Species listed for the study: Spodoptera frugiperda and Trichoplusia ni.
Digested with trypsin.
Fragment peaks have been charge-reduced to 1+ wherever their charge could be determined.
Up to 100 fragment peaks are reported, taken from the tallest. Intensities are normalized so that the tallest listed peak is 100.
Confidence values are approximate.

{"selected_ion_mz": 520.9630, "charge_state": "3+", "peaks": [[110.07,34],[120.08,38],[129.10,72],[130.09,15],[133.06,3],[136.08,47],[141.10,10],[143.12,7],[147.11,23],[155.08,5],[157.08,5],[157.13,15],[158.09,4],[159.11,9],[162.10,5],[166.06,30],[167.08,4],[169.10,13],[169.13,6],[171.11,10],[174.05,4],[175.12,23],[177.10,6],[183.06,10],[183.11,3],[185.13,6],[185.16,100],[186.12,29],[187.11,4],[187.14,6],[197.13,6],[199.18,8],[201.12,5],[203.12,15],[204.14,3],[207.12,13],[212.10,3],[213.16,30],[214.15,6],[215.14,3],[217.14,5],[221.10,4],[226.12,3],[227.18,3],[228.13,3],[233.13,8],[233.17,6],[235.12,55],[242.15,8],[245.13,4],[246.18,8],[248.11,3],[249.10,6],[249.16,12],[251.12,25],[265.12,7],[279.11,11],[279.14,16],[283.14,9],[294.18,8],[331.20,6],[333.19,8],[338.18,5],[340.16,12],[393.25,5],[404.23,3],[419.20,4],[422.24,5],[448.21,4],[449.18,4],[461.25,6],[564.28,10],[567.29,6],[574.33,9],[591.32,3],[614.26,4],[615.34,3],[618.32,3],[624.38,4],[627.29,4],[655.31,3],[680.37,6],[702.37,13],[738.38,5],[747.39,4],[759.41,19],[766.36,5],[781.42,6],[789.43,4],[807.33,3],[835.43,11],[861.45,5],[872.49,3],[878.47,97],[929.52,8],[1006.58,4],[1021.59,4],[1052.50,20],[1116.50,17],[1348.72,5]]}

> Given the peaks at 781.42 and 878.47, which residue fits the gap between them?
The residue matching the gap of 97.05 is proline (P), residue mass 97.05.

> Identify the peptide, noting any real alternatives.
  VLLGDGKPTLYQTR (99%)

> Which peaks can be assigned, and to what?
136.08 imm. Y
158.09 y1-NH3
175.12 y1
185.16 a2
213.16 b2
404.23 y3
567.29 y4
618.32 y11²⁺
680.37 y5
781.42 y6
861.45 y7-NH3
878.47 y7
1006.58 y8
1348.72 y12

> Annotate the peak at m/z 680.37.
You are looking at y5 at m/z 680.37, which corresponds to the last 5 residues (LYQTR), charge 1+.

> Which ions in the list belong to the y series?
y1, y3, y4, y5, y6, y7, y8, y11 and y12.